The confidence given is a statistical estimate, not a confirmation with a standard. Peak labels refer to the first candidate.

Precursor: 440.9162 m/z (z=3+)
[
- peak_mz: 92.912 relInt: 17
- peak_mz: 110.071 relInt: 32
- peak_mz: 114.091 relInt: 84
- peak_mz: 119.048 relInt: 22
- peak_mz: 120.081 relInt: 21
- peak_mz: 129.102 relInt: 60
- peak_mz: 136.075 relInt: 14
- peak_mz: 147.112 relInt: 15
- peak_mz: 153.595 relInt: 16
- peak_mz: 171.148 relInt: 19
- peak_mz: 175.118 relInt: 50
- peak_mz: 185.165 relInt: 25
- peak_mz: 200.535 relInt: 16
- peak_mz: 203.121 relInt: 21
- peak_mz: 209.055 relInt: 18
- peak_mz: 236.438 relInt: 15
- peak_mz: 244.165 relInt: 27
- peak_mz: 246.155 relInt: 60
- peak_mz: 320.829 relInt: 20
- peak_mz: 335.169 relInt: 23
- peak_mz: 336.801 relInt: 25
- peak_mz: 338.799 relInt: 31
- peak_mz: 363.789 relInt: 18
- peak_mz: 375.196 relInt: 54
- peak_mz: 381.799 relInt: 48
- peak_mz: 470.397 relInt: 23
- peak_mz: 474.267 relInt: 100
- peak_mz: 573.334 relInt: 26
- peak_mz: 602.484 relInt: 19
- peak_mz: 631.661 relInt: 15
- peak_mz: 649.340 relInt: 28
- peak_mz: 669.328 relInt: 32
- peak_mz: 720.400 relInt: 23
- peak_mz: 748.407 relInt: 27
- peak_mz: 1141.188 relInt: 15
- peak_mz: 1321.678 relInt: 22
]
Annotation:
* 175.118 = y1
* 246.155 = y2
* 375.196 = y3
* 474.267 = y4
* 573.334 = y5
* 649.340 = b7
* 748.407 = b8
* 110.071 = immonium H
Call: LNAHGVGVVVEAR (prob. 0.99)
Modified residues: none; Chemical formula: C57H97N19O17; Cleavages seen: 6 of 12; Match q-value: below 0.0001; Protein: GTP cyclohydrolase 1 (folE, A0A0K2GHX1); Organism: Nitrospira moscoviensis; Observed mass: 1319.727 Da; Stretches of unproven order: L1-G7

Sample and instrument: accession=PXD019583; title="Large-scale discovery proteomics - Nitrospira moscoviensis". Source species: Nitrospira moscoviensis. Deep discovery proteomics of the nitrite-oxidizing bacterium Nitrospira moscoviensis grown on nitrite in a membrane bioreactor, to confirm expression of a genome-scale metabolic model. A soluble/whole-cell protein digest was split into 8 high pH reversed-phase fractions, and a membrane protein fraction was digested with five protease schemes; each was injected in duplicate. Experimental condition: run type: fraction series; strain: M-1; genome: NZ_CP011801.1; material: cells; medium: NOB mineral salts medium with nitrite; setting: membrane bioreactor, steady state; extract: soluble protein fraction, high pH reversed-phase fractionated; fraction: high pH fraction 8. The proteins were cleaved with trypsin. Instrument = Q Exactive.